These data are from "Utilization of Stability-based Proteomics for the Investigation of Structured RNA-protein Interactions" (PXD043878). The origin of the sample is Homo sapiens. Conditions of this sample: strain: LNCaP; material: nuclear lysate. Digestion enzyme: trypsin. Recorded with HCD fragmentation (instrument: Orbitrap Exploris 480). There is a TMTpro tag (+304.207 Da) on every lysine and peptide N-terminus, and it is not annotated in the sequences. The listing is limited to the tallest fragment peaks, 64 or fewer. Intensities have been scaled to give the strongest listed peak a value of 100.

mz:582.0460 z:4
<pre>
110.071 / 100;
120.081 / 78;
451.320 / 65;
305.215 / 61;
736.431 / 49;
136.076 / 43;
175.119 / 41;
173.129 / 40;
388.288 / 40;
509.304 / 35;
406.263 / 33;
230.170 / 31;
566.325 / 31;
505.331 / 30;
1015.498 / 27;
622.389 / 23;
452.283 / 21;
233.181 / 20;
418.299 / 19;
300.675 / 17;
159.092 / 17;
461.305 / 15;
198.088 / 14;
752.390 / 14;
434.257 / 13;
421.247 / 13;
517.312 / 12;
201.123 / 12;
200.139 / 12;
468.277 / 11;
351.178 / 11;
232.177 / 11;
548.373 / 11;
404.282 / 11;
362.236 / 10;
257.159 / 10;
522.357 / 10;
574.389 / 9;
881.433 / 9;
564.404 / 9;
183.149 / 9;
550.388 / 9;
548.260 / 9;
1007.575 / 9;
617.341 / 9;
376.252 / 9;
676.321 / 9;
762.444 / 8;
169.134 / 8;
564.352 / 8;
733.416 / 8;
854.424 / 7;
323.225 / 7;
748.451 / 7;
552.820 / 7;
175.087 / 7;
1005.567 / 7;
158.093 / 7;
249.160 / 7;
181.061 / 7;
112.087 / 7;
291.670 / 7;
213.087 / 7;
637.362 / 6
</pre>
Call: FNADEFEDM(ox)VAEKR (prob. 0.90)
Modified residues: oxidation on M9
Theoretical neutral mass: 2324.1604 Da
Mass error: -2.4 ppm
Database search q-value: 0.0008
Source protein: Large ribosomal subunit protein uL16 (RPL10, P27635)
Location: 176-189
Taxon: Homo sapiens
Order not fixed by the main ion series: F6-K13
Assignments: 112.087: immonium R-NH3, 120.081: immonium F, 158.093: y1-NH3, 175.119: y1, 305.215: intact tag, 452.283: b1, 566.325: b2, 637.362: b3, 752.390: b4, 881.433: b5